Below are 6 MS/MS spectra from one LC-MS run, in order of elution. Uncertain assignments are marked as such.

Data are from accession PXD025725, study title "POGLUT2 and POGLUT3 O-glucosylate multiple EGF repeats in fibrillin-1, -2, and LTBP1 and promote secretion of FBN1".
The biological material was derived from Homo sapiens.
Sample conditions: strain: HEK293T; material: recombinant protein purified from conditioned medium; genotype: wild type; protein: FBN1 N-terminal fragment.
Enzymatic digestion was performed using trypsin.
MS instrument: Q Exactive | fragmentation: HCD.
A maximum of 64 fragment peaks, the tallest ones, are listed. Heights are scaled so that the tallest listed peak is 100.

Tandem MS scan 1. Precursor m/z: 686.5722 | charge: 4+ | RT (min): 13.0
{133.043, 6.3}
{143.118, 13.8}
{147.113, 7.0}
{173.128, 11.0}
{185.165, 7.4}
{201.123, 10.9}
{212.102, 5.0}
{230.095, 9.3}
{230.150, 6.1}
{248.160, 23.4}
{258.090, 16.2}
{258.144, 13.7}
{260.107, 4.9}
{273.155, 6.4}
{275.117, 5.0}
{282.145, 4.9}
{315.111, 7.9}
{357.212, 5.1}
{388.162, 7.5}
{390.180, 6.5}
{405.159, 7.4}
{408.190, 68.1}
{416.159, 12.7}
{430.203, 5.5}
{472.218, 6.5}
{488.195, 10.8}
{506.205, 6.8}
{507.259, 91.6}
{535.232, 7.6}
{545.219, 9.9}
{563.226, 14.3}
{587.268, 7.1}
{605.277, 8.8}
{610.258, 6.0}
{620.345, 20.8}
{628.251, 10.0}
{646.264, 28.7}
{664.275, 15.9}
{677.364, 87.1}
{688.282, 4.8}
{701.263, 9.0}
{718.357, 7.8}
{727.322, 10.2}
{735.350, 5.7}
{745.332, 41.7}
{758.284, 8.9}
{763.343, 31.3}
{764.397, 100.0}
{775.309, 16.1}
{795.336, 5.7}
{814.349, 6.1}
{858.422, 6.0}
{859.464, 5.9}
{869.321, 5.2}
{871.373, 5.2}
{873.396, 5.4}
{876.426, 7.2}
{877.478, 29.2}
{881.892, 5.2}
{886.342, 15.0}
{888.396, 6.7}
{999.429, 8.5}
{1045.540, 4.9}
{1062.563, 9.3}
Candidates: {"TGPC(+57.02)FTQVNNQMC(+57.02)QGQLTGIVC(+57.02)TK picked at isotope +1": 0.80, "anything else": 0.20}
Fragment ions: 133.043 -> C(cam) immonium, 147.113 -> y1, 230.095 -> PC(+57.02)-CO internal, 230.150 -> y2-H2O, 248.160 -> y2, 258.090 -> PC(+57.02) internal, 260.107 -> QM internal, 315.111 -> GPC(+57.02) internal, 388.162 -> a4, 390.180 -> y3-H2O, 405.159 -> PC(+57.02)F internal, 408.190 -> y3, 416.159 -> b4, 506.205 -> PC(+57.02)FT internal, 507.259 -> y4, 535.232 -> a5, 545.219 -> b5-H2O, 563.226 -> b5, 620.345 -> y5, 646.264 -> b6-H2O, 664.275 -> b6, 677.364 -> y6, 775.309 -> b7-NH3, 873.396 -> b8-H2O

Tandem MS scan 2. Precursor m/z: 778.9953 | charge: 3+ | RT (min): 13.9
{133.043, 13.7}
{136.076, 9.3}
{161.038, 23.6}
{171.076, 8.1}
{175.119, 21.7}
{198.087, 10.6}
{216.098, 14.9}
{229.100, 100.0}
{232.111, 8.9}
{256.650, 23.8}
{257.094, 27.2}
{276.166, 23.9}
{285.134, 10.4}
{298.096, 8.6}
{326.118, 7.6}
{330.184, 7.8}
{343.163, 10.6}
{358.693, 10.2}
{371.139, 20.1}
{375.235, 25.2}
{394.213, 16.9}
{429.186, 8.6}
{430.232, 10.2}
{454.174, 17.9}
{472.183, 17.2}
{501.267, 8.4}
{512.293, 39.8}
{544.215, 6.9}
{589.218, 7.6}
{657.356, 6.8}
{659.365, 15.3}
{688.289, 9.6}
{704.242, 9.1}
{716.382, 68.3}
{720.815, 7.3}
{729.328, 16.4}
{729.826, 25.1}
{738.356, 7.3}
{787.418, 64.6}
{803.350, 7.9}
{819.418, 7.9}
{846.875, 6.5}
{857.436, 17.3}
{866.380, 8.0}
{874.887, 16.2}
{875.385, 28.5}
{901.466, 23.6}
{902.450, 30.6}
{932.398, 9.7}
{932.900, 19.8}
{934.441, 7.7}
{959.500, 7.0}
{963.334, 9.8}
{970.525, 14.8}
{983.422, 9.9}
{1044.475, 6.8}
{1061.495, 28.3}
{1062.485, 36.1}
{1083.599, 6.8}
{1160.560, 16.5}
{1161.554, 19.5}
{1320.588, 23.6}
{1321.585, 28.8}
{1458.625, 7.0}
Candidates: {"C(+57.02)IN(-17.03)TDGSFHC(+57.02)VC(+57.02)NAGFHVTR": 0.60, "anything else": 0.40}
Fragment ions: 133.043 -> a1, 175.119 -> y1, 256.650 -> y4^2, 276.166 -> y2, 285.134 -> FH internal, 298.096 -> HC(+57.02) internal, 330.184 -> y5^2, 358.693 -> y6^2, 371.139 -> b3, 375.235 -> y3, 394.213 -> y7^2, 429.186 -> GSFH internal, 454.174 -> b4-H2O, 472.183 -> b4, 512.293 -> y4, 659.365 -> y5, 716.382 -> y6, 720.815 -> y12-NH3^2, 729.328 -> y12^2, 729.826 -> y12^2+i, 787.418 -> y7, 866.380 -> y15-NH3^2, 874.887 -> y15^2, 875.385 -> y15^2+i, 901.466 -> y8, 932.398 -> y16^2, 932.900 -> y16^2+i, 1044.475 -> y9-NH3, 1061.495 -> y9, 1160.560 -> y10, 1161.554 -> y10+i, 1320.588 -> y11, 1321.585 -> y11+i

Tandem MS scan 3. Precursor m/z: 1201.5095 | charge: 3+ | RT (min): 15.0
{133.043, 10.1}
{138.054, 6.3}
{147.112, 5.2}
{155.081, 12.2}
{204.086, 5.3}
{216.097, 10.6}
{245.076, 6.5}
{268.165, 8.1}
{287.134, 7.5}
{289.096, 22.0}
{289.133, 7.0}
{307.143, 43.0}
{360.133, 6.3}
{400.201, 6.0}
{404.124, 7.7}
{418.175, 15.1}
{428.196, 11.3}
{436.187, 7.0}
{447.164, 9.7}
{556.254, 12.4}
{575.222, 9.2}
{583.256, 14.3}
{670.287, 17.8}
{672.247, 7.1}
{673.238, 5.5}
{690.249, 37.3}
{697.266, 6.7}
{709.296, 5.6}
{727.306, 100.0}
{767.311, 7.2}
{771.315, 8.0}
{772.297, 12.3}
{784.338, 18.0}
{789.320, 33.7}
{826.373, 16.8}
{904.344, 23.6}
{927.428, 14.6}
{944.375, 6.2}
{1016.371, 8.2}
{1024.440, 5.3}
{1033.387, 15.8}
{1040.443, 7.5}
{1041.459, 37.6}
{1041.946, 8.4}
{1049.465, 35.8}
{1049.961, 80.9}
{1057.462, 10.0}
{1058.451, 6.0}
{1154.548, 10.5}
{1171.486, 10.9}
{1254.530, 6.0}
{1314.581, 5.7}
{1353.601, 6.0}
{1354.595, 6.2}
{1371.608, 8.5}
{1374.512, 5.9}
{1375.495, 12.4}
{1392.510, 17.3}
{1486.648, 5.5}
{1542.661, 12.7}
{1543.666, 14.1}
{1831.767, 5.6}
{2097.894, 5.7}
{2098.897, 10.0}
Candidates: {"(+57.02)-TGAC(+57.02)QDVDEC(+57.02)QAIPGLC(+57.02)QGGNC(+57.02)INTVGSFEC(+57.02)K": 0.70, "anything else": 0.30}
Fragment ions: 133.043 -> C(cam) immonium, 147.112 -> y1, 155.081 -> PG internal, 216.097 -> b2, 245.076 -> DE internal, 268.165 -> IPG internal, 287.134 -> b3, 289.096 -> C(+57.02)Q internal, 289.133 -> y2-H2O, 307.143 -> y2, 360.133 -> AC(+57.02)Q internal, 404.124 -> C(+57.02)QD internal, 418.175 -> y3-H2O, 428.196 -> PGLC(+57.02) internal, 436.187 -> y3, 447.164 -> b4, 556.254 -> PGLC(+57.02)Q internal, 575.222 -> b5, 583.256 -> y4, 670.287 -> y5, 690.249 -> b6, 709.296 -> y6-H2O, 727.306 -> y6, 772.297 -> b7-NH3, 789.320 -> b7, 826.373 -> y7, 904.344 -> b8, 927.428 -> y8, 1024.440 -> y9-NH3, 1033.387 -> b9, 1041.459 -> y9, 1049.465 -> y19^2, 1049.961 -> y19^2+i, 1154.548 -> y10, 1314.581 -> y11, 1374.512 -> b12-H2O, 1375.495 -> b12-NH3, 1392.510 -> b12, 1542.661 -> y14, 1543.666 -> y14+i, 2097.894 -> y19, 2098.897 -> y19+i

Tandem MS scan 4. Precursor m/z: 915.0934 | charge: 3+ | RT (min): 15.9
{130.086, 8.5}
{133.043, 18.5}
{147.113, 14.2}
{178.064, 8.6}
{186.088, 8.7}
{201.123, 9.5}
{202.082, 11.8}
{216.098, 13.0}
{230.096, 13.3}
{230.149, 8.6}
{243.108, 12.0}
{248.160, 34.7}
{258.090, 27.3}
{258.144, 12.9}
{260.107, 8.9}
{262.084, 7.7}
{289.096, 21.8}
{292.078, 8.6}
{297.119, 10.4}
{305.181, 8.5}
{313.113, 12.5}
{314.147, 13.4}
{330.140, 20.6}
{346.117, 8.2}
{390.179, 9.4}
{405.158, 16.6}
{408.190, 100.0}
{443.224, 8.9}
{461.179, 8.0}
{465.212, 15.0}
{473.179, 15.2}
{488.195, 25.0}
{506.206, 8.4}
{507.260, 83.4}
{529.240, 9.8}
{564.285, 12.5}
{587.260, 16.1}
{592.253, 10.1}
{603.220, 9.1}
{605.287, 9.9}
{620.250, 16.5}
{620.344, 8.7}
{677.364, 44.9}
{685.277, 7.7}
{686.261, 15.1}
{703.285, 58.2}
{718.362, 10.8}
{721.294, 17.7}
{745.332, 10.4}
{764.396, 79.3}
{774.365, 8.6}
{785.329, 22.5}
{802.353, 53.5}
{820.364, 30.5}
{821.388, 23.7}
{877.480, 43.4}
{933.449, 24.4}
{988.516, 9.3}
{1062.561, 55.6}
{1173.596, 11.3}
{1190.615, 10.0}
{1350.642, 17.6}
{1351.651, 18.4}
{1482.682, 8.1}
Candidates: {"(+57.02)-TGPC(+57.02)FTVISNQMC(+57.02)QGQLSGIVC(+57.02)TK": 0.70, "anything else": 0.30}
Fragment ions: 130.086 -> y1-NH3, 133.043 -> C(cam) immonium, 147.113 -> y1, 186.088 -> QG internal, 201.123 -> TV internal, 202.082 -> SN internal, 216.098 -> b2, 230.096 -> PC(+57.02)-CO internal, 230.149 -> y2-H2O, 243.108 -> NQ internal, 248.160 -> y2, 258.090 -> PC(+57.02) internal, 258.144 -> LSG internal, 260.107 -> QM internal, 262.084 -> C(+57.02)T internal, 289.096 -> C(+57.02)Q internal, 292.078 -> MC(+57.02) internal, 314.147 -> QGQ internal, 330.140 -> SNQ internal, 346.117 -> C(+57.02)QG internal, 390.179 -> y3-H2O, 405.158 -> PC(+57.02)F internal, 408.190 -> y3, 443.224 -> ISNQ internal, 461.179 -> SNQM internal, 473.179 -> b4, 506.206 -> PC(+57.02)FT internal, 507.260 -> y4, 592.253 -> a5, 620.250 -> b5, 620.344 -> y5, 677.364 -> y6, 703.285 -> b6-H2O, 718.362 -> PC(+57.02)FTVI internal, 721.294 -> b6, 764.396 -> y7, 802.353 -> b7-H2O, 820.364 -> b7, 877.480 -> y8, 933.449 -> b8, 988.516 -> y9-NH3, 1062.561 -> y10, 1173.596 -> y11-NH3, 1190.615 -> y11, 1350.642 -> y12, 1351.651 -> y12+i

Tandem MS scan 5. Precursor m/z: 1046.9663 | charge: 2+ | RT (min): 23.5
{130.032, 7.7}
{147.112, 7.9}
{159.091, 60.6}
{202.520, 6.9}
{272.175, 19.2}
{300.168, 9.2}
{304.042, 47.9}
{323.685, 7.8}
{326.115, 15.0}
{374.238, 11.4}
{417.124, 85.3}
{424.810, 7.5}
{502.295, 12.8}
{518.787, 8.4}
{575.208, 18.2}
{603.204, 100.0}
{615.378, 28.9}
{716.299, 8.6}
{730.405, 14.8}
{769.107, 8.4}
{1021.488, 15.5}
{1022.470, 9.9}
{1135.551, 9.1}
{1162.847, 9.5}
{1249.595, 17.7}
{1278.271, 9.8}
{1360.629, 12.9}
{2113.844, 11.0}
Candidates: {"C(+39.99)C(+57.02)LWIQDLC(+57.02)MDLQNLK": 0.90}
Fragment ions: 147.112 -> y1, 159.091 -> W immonium, 272.175 -> LW-CO internal, 300.168 -> LW internal, 304.042 -> b2, 374.238 -> y3, 417.124 -> b3, 502.295 -> y4, 575.208 -> a4, 603.204 -> b4, 615.378 -> y5, 730.405 -> y6, 1021.488 -> y8, 1249.595 -> y10, 1360.629 -> y11-NH3

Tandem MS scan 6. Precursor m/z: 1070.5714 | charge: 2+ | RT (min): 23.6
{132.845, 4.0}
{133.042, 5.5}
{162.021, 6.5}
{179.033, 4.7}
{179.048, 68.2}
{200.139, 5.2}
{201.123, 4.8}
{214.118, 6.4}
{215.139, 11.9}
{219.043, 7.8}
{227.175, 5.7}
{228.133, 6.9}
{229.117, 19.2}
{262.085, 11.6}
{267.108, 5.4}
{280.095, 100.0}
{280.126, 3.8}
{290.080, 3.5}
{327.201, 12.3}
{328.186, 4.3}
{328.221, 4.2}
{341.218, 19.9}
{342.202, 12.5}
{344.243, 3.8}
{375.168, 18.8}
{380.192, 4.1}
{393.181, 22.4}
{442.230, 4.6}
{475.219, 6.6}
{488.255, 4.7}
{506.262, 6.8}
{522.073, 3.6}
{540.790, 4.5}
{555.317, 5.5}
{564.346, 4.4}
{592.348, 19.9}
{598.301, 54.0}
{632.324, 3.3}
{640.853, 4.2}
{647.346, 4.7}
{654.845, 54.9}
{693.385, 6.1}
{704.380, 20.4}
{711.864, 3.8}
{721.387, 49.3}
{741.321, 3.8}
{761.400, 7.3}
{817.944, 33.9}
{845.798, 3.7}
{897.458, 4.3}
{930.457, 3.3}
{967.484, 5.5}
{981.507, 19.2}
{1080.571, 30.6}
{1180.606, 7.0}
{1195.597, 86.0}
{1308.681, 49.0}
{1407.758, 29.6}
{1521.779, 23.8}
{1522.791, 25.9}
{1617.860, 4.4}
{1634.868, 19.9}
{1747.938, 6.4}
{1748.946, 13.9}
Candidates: {"DLLLHEPYVDLVNLLLTC(+57.02)": 0.99}
Fragment ions: 133.042 -> C(cam) immonium, 179.048 -> y1, 200.139 -> NL-CO internal, 201.123 -> a2, 214.118 -> VN internal, 215.139 -> LT internal, 227.175 -> LL internal, 228.133 -> NL internal, 229.117 -> b2, 262.085 -> y2-H2O, 267.108 -> HE internal, 280.095 -> y2, 327.201 -> LVN internal, 328.186 -> VDL internal, 328.221 -> LLT internal, 341.218 -> NLL internal, 342.202 -> b3, 375.168 -> y3-H2O, 380.192 -> LHE internal, 393.181 -> y3, 442.230 -> DLVN internal, 475.219 -> PYVD internal, 488.255 -> y4-H2O, 506.262 -> y4, 540.790 -> b9^2, 564.346 -> a5, 592.348 -> b5, 598.301 -> b10^2, 654.845 -> b11^2, 704.380 -> b12^2, 721.387 -> b6, 761.400 -> b13^2, 817.944 -> b14^2, 981.507 -> b8, 1080.571 -> b9, 1195.597 -> b10, 1308.681 -> b11, 1407.758 -> b12, 1521.779 -> b13, 1522.791 -> b13+i, 1617.860 -> b14-NH3, 1634.868 -> b14, 1747.938 -> b15